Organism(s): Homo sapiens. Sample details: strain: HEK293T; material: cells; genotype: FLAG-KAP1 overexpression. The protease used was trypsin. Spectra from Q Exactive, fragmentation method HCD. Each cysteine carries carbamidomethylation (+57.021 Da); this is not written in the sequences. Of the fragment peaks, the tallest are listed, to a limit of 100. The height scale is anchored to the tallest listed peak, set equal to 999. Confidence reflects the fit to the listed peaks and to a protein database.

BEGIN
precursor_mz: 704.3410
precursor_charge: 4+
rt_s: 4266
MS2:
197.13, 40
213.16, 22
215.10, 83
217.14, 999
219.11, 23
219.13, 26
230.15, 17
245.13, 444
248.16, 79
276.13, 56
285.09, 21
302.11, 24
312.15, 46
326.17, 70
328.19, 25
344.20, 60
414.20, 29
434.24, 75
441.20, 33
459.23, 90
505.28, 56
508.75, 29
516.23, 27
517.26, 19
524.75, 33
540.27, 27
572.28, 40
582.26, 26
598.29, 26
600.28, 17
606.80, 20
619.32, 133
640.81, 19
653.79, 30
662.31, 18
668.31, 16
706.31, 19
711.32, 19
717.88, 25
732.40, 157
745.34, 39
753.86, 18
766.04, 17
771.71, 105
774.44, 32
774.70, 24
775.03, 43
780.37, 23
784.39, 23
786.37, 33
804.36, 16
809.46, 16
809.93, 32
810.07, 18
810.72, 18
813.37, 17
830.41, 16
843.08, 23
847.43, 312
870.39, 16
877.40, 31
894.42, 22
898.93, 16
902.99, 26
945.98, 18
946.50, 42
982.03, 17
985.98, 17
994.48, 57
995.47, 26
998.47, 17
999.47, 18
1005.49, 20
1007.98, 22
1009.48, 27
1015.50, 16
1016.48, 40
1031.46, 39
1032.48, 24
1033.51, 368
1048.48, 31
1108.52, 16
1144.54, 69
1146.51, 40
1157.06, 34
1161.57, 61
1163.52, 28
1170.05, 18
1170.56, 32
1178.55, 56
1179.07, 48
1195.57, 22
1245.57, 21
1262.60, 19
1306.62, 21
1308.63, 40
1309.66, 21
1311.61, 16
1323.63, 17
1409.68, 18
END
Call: no peptide assigned